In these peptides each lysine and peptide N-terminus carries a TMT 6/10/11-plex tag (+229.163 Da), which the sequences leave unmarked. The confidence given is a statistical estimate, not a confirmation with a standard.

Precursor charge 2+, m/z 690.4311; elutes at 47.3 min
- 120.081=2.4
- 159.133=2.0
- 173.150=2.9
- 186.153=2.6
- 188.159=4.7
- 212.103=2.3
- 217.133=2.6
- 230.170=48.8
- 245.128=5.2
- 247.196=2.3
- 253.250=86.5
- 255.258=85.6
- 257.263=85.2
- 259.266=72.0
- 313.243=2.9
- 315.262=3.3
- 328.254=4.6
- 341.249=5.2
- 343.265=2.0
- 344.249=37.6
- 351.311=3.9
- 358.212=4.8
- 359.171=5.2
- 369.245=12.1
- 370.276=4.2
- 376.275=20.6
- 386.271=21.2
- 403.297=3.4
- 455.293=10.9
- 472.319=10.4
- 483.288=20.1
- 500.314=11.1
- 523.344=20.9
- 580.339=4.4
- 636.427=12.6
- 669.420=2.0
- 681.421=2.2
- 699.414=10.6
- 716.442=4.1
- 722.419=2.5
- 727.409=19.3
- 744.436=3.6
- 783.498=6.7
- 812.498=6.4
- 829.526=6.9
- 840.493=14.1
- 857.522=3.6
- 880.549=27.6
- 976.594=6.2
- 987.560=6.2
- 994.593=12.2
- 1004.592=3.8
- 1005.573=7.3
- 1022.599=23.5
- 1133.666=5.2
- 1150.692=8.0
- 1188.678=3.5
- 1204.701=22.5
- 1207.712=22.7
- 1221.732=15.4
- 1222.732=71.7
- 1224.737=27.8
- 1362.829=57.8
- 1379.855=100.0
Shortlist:
* RNPFLFK [99%]
PTMs: only the fixed ones | Molecular formula: C61[13C]8H108N14[15N]2O13 | Precursor mass error: -1.0 ppm | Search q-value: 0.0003 | Measured neutral mass: 1378.848 Da | Order not fixed by the main ion series: none
Ion assignments:
mz,ion
376.275,y(1)
523.344,y(2)
636.427,y(3)
783.498,y(4)
880.549,y(5)
994.593,y(6)
386.271,b(1)
500.314,b(2)
744.436,b(4)
857.522,b(5)
1004.592,b(6)
483.288,b(2)-17
580.339,b(3)-17
727.409,b(4)-17
840.493,b(5)-17
987.560,b(6)-17
472.319,a(2)
716.442,a(4)
829.526,a(5)
976.594,a(6)
681.421,precursor-18^2
1379.855,precursor
120.081,imm(F)
230.170,cleaved tag

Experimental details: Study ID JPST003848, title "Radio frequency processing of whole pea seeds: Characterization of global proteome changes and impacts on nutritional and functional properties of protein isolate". Organism: Lathyrus oleraceus subsp. oleraceus. Recorded for this sample: material: seed protein isolate. The proteins underwent trypsin digestion. The instrument was Q Exactive.